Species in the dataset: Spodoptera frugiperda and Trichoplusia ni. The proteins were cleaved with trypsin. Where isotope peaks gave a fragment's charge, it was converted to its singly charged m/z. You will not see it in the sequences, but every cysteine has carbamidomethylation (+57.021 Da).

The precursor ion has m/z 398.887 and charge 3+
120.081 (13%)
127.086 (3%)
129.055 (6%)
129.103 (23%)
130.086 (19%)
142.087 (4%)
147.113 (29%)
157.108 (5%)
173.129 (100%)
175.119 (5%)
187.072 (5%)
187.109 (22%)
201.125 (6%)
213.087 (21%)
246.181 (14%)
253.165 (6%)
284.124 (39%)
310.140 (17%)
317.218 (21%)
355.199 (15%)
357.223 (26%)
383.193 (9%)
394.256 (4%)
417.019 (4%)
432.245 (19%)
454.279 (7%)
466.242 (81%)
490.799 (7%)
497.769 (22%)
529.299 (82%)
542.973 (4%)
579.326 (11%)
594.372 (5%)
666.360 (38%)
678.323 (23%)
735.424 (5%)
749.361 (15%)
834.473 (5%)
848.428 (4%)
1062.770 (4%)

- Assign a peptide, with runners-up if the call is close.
  SIRPPDPDAVK [99%]

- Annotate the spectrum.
  173.129 a2
529.299 y5
466.242 b9-H2O 2+
284.124 internal PDA
666.360 b6
147.113 y1
357.223 b3
129.103 y1-H2O
497.769 y9 2+
213.087 internal PD
317.218 y3
432.245 y4
130.086 y1-NH3
310.140 internal PPD
246.181 y2
383.193 internal PDAV
454.279 b4
201.125 b2
187.072 internal DA

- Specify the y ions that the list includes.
  y1, y2, y3, y4, y5 and y9.

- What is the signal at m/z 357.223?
  You are looking at b3 at m/z 357.223, which corresponds to the first 3 residues (SIR), charge 1+.